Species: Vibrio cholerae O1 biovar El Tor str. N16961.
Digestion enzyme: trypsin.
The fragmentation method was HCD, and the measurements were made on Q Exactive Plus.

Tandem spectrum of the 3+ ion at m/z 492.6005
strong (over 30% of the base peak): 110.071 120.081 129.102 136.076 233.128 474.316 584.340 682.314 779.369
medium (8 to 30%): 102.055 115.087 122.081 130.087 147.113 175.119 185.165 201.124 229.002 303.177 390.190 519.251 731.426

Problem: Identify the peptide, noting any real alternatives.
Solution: NKDLLIPYSEQR
Probability correct: 99%
Could also be: none

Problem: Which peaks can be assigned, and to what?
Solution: 779.369 is y6; 584.340 is b5; 682.314 is y5; 136.076 is Y immonium; 175.119 is y1; 519.251 is y4; 303.177 is y2; 390.190 is y6++; 102.055 is E immonium

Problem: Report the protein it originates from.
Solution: S1 motif domain-containing protein (VC_1503, Q9KRY0), residues 115 to 126.

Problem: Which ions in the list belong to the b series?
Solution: b5.

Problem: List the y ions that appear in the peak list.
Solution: y1, y2, y4, y5 and y6.

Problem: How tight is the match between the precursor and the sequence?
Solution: The expected m/z is 492.5999, making the error +1.1 ppm.